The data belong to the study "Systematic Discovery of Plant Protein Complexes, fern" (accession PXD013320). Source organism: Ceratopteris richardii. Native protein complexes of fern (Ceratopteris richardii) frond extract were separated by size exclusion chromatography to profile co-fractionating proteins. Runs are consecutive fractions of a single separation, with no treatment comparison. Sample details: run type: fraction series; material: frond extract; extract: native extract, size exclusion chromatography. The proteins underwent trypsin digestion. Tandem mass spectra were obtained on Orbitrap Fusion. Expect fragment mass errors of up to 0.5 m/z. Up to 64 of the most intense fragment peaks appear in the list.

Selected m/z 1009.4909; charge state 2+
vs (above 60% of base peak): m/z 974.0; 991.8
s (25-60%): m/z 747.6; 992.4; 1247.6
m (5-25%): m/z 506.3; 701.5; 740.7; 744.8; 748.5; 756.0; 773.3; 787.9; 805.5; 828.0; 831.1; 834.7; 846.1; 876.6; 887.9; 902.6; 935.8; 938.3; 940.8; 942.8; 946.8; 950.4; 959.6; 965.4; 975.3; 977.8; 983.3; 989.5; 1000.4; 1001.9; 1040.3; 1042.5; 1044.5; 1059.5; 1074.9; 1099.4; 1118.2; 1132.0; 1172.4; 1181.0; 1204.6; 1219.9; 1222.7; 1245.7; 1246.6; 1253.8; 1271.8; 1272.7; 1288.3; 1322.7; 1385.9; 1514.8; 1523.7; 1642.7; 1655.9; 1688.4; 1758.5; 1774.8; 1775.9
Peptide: TENQDAIDTAIVGM[Oxidation]LADPK (0.90)
PTMs: oxidation on M14
Molecular formula: C84H140N22O33S
Mass error: -0.1 ppm
Matched intensity: 17%
Cleavages seen: 6 of 18
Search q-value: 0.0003
Precursor neutral mass: 2016.967 Da
Peaks accounted for: y7 (747.6) | y9 +IV (959.6) | y12 +DTA (1246.6) | y15(2+) +DAI (773.3) | b10 (1059.5) | b11 +I (1172.4) | b17 (1774.8) | b16-17 (1642.7) | p-18(2+) (1000.4) | y7+i (748.5)